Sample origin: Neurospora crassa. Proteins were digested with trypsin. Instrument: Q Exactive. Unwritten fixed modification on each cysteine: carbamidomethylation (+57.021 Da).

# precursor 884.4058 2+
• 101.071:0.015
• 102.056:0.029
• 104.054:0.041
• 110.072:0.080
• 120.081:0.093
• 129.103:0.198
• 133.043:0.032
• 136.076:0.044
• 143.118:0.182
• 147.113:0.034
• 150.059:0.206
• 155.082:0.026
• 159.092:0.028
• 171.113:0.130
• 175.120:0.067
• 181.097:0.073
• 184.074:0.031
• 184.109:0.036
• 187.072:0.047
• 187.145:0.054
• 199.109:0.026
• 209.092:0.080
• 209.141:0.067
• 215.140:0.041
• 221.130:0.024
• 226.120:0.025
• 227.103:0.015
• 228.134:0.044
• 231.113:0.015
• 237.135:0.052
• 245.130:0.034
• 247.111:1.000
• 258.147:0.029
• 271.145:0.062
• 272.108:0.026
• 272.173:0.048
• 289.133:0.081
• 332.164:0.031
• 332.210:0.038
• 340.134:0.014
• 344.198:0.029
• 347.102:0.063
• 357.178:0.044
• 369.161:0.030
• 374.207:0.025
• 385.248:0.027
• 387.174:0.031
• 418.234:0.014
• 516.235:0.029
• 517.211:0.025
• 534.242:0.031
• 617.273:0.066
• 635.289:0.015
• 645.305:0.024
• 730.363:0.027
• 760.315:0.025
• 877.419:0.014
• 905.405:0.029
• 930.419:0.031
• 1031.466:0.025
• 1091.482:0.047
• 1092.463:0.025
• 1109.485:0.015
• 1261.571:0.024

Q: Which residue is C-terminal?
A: Methionine [M].

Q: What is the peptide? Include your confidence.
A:
  AVGECKPGMTFTIEPM 99%

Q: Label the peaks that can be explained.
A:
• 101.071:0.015 ?
• 102.056:0.029 immonium E
• 104.054:0.041 immonium M
• 110.072:0.080 ?
• 120.081:0.093 immonium F
• 129.103:0.198 ?
• 133.043:0.032 immonium C(cam)
• 136.076:0.044 ?
• 143.118:0.182 a2
• 147.113:0.034 ?
• 150.059:0.206 y1
• 155.082:0.026 internal PG
• 159.092:0.028 ?
• 171.113:0.130 b2
• 175.120:0.067 ?
• 181.097:0.073 ?
• 184.074:0.031 ?
• 184.109:0.036 ?
• 187.072:0.047 internal GE
• 187.145:0.054 internal TI-CO
• 199.109:0.026 internal EP-CO
• 209.092:0.080 internal EP-H2O
• 209.141:0.067 ?
• 215.140:0.041 internal TI
• 221.130:0.024 ?
• 226.120:0.025 ?
• 227.103:0.015 internal EP
• 228.134:0.044 b3
• 231.113:0.015 ?
• 237.135:0.052 ?
• 245.130:0.034 ?
• 247.111:1.000 y2
• 258.147:0.029 ?
• 271.145:0.062 ?
• 272.108:0.026 ?
• 272.173:0.048 ?
• 289.133:0.081 internal CK
• 332.164:0.031 ?
• 332.210:0.038 ?
• 340.134:0.014 ?
• 344.198:0.029 ?
• 347.102:0.063 internal GEC
• 357.178:0.044 b4
• 369.161:0.030 ?
• 374.207:0.025 ?
• 385.248:0.027 ?
• 387.174:0.031 ?
• 418.234:0.014 ?
• 516.235:0.029 b10(2+)
• 517.211:0.025 b5
• 534.242:0.031 internal PGMTF
• 617.273:0.066 ?
• 635.289:0.015 internal PGMTFT
• 645.305:0.024 b6
• 730.363:0.027 ?
• 760.315:0.025 ?
• 877.419:0.014 ?
• 905.405:0.029 ?
• 930.419:0.031 b9
• 1031.466:0.025 b10
• 1091.482:0.047 ?
• 1092.463:0.025 ?
• 1109.485:0.015 ?
• 1261.571:0.024 b12-H2O

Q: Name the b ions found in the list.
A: b2, b3, b4, b5, b6, b9 and b10.

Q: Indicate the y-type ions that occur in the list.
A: y1 and y2.

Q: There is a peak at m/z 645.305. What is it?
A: Identity of m/z 645.305: b6 - the first 6 residues (AVGECK), charge 1+.